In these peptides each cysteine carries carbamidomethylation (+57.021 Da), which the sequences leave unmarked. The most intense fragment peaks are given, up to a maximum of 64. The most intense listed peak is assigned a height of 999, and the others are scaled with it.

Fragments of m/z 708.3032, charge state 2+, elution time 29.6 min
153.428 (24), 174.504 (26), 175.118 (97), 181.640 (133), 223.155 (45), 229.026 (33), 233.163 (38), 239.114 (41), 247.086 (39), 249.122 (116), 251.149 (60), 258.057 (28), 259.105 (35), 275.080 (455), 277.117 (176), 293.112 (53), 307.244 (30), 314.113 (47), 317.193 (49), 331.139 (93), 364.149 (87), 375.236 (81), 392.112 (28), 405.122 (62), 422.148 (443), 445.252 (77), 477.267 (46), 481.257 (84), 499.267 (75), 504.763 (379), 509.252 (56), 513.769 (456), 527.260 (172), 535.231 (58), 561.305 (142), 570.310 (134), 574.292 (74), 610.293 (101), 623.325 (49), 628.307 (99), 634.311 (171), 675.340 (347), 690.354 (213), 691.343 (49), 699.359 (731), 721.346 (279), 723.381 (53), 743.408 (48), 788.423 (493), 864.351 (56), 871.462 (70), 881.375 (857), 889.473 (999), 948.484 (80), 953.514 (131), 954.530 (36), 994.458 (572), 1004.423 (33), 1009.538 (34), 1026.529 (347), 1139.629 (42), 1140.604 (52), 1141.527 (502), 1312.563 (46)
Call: NCFICSGSDSLR (secure)
Calculated monoisotopic mass: 1414.5969 Da | Precursor mass error: -3.6 ppm | Intensity explained: 35% | Protein match: Ferric/cupric reductase transmembrane component 7 (FRE7, Q12333) | Residues: 577-588 | Species: Saccharomyces cerevisiae | Measured neutral mass: 1414.592 Da | Order not fixed by the main ion series: N1-C2, G7-D9, S10-L11
Annotation: 881.375 y8+; 994.458 y9+; 1141.527 y10+; 275.080 b2+; 422.148 b3+; 721.346 y7+; 634.311 y6+; 175.118 y1+; 375.236 y3+; 405.122 b3-NH3+; 535.231 b4+; 864.351 y8-NH3+; 247.086 a2+
Another precursor seems to contribute: EFLHTITEQAAR, 2+, precursor 708.37. Ions: 277.117 b2+; 317.193 y3+; 445.252 y4+; 527.260 b4+; 574.292 y5+; 628.307 b5+; 675.340 y6+; 788.423 y7+; 889.473 y8+; 1026.529 y9+

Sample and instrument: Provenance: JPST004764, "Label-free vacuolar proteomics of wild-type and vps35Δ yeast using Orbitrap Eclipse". The sample originates from Saccharomyces cerevisiae. Sample conditions: strain: BY4741; material: isolated vacuoles; genotype: vps35 deletion; time: stationary phase. enzyme=trypsin. Run on Orbitrap Eclipse, fragmented with HCD.